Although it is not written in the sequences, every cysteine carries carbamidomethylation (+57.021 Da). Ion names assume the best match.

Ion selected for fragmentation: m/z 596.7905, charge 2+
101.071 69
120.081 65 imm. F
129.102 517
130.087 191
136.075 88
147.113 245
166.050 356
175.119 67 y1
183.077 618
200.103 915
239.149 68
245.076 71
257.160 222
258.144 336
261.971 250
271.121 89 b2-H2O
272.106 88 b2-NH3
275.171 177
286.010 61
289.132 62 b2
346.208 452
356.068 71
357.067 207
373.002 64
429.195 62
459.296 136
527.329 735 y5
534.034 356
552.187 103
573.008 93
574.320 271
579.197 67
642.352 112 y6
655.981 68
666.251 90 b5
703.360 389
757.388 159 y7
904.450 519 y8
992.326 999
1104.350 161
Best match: CKFDDPAAIR
Probability correct: 99%
Mods: only the fixed ones | Formula: C51H81N15O16S | Monoisotopic mass: 1191.5706 Da | Precursor error: -3.5 ppm

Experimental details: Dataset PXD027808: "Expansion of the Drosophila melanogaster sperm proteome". The sample is from Drosophila melanogaster. Sperm in LDS buffer with reducing agent, 1D SDS-PAGE, in-gel trypsin digestion; nano C18 EASY-spray column, 120 min acetonitrile gradient; Q Exactive, data-dependent Top 20 MS/MS. Recorded for this sample: strain: w1118; material: sperm from seminal vesicles; time: 7 days old; medium: cornmeal medium. Enzyme: trypsin. What were the spectra measured on? Q Exactive.